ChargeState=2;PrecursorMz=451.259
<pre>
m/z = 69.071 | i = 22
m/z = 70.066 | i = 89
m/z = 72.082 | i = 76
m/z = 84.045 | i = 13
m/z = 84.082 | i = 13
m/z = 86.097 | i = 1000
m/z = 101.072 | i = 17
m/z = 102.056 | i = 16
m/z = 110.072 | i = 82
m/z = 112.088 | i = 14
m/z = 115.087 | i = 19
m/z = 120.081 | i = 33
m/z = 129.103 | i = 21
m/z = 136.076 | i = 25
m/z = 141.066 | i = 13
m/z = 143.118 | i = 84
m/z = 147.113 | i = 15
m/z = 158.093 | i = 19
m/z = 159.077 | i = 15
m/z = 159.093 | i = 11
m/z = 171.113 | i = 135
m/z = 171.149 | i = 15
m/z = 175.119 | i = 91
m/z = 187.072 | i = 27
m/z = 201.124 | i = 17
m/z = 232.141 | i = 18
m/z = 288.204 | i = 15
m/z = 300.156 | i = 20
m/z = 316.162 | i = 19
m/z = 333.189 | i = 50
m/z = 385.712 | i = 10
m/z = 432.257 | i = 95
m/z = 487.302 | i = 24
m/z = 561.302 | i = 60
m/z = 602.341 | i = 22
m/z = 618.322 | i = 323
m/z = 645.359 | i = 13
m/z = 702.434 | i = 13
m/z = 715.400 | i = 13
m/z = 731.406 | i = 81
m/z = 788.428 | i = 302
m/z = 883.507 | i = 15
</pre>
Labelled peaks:
* 175.12 = y1+
* 232.14 = y2+
* 333.19 = y3+
* 432.26 = y4+
* 561.30 = y5+
* 618.32 = y6+
* 731.41 = y7+
* 788.43 = y8+
* 171.11 = b2+
* 158.09 = y1-NH3+
* 316.16 = y3-NH3+
* 385.71 = y8-H2O++
* 143.12 = a2+
* 141.07 = TG-H2O internal
* 159.08 = TG internal
* 187.07 = GE internal
* 201.12 = VT internal
* 300.16 = LGE internal
* 72.08 = imm. V
* 84.05 = imm. E-H2O
* 86.10 = imm. L/I
* 102.06 = imm. E
* 112.09 = imm. R-NH3
Interpretation: IGLGEVTGR
Estimated probability: 99%
Not ruled out: none in contention
Mods: none
Theoretical neutral mass: 900.5029 Da
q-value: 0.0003
Protein: fumarylacetoacetase (SRIMR7_22005, A0ABY3Z4S6)
Protein positions: 384-392
Species: Streptomyces rimosus
Measured neutral mass: 900.503 Da

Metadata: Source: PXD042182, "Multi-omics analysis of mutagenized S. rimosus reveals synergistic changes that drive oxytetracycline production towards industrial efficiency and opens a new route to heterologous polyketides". The sample analysed here came from Streptomyces rimosus subsp. rimosus. Conditions of this sample: material: cells. The peptides result from digestion with trypsin. Which instrument? Q Exactive HF. Processing: isotope clusters collapsed and converted to charge 1; other peaks left as measured.